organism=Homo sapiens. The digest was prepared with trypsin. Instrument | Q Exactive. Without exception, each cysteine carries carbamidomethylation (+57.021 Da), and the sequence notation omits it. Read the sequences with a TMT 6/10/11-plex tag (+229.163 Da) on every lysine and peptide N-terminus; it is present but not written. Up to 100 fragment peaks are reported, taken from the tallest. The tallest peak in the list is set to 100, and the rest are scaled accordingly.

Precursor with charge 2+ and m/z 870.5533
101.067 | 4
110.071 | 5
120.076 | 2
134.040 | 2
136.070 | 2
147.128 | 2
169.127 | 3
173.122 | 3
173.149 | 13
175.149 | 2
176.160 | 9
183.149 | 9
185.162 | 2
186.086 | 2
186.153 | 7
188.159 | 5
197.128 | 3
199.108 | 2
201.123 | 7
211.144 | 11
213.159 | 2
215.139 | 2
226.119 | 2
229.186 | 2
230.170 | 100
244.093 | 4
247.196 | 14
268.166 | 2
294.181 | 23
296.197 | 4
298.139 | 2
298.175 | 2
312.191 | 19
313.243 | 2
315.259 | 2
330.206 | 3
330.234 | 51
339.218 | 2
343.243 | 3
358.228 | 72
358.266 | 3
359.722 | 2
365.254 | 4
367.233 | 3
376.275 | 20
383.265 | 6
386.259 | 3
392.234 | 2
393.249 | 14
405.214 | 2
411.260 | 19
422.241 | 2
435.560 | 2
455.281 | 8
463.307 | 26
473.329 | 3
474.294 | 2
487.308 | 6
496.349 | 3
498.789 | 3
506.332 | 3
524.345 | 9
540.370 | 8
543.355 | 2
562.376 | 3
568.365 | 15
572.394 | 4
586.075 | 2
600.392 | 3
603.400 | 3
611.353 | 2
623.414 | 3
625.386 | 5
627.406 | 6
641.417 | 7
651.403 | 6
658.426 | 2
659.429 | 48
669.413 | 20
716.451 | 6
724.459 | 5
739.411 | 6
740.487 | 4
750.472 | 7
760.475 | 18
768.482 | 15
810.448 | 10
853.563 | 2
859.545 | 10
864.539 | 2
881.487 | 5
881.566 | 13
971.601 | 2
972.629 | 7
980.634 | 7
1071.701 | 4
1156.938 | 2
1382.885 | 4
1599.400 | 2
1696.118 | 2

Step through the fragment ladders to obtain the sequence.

The neutral mass calculated from the precursor m/z 870.5533 and charge 2+ is 1739.092 Da.

y series from the C-terminal end, starting value H2O + H+ (19.018):
y1 376.275: +357.257 = K(+229.16)
y2 463.307: +87.032 = S
y3 562.376: +99.069 = V
y4 659.429: +97.053 = P
y5 760.475: +101.046 = T
y6 859.545: +99.070 = V
y7 972.629: +113.084 = L/I
y8 1071.701: +99.072 = V
y 1382.885: +311.184 = a gap, left open
From the final y ion to the whole peptide (MH+): 357.21 = Q with the terminal +229.16

b series, read from the N-terminus, beginning at a proton (1.007):
b1 358.228: +357.221 = Q with the terminal +229.16
b2 455.281: +97.053 = P
b3 568.365: +113.084 = L/I
b4 669.413: +101.048 = T
b5 768.482: +99.069 = V
b6 881.566: +113.084 = L/I
b7 980.634: +99.068 = V

Peptide matched to the spectrum: QPLTVIVTPVSK, computed mass 1739.096 Da. The steps do not tell L from I, so the letters chosen there are not shown by the ladders.

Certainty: 99%
Interpreted peaks: int. PL-CO at 183.149, int. PV at 197.128, int. TP at 199.108, int. TV at 201.123, int. PL at 211.144, int. VI at 213.159, int. LT at 215.139, intact tag at 230.170, int. PLT-H2O at 294.181, int. VTP at 298.175, int. PLT at 312.191, a(1) at 330.234, b(1) at 358.228, y(1)-H2O at 358.266, y(1) at 376.275, int. PLTV at 411.260, b(2) at 455.281, y(2) at 463.307, int. PLTVI at 524.345, a(3) at 540.370, y(3) at 562.376, b(3) at 568.365, int. PLTVIV at 623.414, y(4)-H2O at 641.417, b(4)-H2O at 651.403, y(4) at 659.429, b(4) at 669.413, a(5) at 740.487, b(5)-H2O at 750.472, y(5) at 760.475, b(5) at 768.482, y(6) at 859.545, b(6)-NH3 at 864.539, b(6) at 881.566, y(7) at 972.629, b(7) at 980.634, y(8) at 1071.701, y(11) at 1382.885